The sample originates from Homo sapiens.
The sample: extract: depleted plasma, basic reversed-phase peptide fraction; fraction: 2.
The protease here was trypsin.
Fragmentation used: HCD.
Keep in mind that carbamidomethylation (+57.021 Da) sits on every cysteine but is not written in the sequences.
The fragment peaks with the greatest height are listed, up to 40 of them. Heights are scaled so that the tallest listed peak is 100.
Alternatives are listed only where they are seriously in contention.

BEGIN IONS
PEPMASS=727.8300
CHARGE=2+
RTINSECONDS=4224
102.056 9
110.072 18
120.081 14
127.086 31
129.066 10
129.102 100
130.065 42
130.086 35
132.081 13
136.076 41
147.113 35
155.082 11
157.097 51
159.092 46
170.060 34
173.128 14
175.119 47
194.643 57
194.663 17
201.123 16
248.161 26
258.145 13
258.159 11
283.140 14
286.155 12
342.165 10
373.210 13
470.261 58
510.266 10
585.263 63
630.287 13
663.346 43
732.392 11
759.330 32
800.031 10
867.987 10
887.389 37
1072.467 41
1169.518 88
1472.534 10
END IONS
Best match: [Carbamyl]-LEPGQQEEYYR, probability 99%
Modified residues: carbamylation on the N-terminus
Calculated mass: 1453.6474 Da
Bond coverage: 7 of 10
Protein: Phosphatidylcholine-sterol acyltransferase (LCAT, P04180)
Protein positions: 172-182
Taxon: Homo sapiens
Precursor neutral mass: 1453.645 Da
Peak identities: 175.119 is y1, 630.287 is y4, 759.330 is y5, 887.389 is y6, 1072.467 is y8, 1169.518 is y9, 585.263 is y9 2+, 157.097 is b1, 129.102 is a1, 258.145 is a2, 127.086 is int(PG-CO), 155.082 is int(PG), 283.140 is int(PGQ), 102.056 is E immonium, 136.076 is Y immonium